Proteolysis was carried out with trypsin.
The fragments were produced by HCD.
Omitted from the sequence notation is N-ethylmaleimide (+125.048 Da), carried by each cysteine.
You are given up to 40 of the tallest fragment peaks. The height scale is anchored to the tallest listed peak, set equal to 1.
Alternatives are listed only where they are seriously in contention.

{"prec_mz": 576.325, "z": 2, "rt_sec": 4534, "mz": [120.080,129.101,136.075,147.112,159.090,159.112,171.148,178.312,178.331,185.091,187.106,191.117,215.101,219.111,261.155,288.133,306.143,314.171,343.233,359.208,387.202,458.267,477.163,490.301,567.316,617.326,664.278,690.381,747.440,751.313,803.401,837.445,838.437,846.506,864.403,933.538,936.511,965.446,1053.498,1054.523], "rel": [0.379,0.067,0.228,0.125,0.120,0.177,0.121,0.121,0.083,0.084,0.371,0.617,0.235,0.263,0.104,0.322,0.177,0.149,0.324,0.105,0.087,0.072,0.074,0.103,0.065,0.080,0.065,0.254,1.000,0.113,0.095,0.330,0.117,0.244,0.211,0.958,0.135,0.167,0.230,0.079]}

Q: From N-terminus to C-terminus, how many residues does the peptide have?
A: 11 residues in total.

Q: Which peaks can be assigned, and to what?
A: 147.112 is y_1, 343.233 is y_3, 490.301 is y_4, 747.440 is y_7, 846.506 is y_8, 933.538 is y_9, 219.111 is b_2, 306.143 is b_3, 129.101 is y_1-H2O, 458.267 is y_9-H2O^2, 288.133 is b_3-H2O, 387.202 is b_4-H2O, 191.117 is a_2, 567.316 is precursor-H2O^2, 159.112 is SV-CO internal, 187.106 is SV internal, 120.080 is F immonium

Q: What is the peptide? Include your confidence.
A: AFSVGLSFPVK
Confidence in the match: 0.99
Also possible: -

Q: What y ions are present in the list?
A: y1, y3, y4, y7, y8 and y9.